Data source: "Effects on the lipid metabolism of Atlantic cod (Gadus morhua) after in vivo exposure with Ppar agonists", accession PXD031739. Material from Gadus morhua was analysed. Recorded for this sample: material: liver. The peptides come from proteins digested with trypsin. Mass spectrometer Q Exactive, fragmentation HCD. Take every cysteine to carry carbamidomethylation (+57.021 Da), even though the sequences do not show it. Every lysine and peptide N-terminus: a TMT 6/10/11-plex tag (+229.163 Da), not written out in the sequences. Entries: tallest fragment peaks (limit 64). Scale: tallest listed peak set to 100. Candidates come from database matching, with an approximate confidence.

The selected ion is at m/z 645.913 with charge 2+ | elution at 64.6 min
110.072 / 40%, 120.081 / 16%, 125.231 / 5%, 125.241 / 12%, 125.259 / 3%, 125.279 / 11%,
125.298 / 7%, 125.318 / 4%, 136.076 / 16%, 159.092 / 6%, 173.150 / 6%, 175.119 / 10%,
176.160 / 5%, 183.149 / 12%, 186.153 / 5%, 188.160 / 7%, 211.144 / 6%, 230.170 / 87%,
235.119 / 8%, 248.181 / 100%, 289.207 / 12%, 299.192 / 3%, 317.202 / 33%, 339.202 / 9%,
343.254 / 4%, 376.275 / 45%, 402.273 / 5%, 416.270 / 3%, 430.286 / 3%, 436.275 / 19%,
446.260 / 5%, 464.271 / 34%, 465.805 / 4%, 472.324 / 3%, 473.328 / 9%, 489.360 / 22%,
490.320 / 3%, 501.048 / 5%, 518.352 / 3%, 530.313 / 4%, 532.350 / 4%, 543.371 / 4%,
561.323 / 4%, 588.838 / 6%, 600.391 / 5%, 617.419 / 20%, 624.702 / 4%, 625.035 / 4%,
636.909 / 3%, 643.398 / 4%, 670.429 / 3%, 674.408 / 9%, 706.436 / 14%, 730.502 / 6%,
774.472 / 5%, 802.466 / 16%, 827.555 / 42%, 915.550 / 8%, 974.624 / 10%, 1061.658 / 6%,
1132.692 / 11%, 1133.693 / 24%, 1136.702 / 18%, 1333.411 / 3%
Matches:
#1 SFPIQLK 99%
Mods: only the fixed ones; Chemical formula: C56[13C]8H105N11[15N]2O14; Calculated monoisotopic mass: 1289.8113 Da; Matched intensity: 49%; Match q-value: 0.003; From protein: Malate dehydrogenase (MDH1, A0A8C5C5H9); Position in protein: 304-310; Organism: Gadus morhua; Measured neutral mass: 1289.811 Da
Annotated peaks: {"230.17": "intact tag", "376.28": "y1", "827.56": "y5", "464.27": "b2", "317.20": "b1", "489.36": "y2", "617.42": "y3", "436.28": "a2", "802.47": "b5", "120.08": "imm(F)", "289.21": "a1", "974.62": "y6", "674.41": "b4", "339.20": "PIQ internal", "915.55": "b6", "730.50": "y4", "774.47": "a5", "446.26": "b2-H2O", "600.39": "y3-NH3", "561.32": "b3", "636.91": "parent-H2O²⁺"}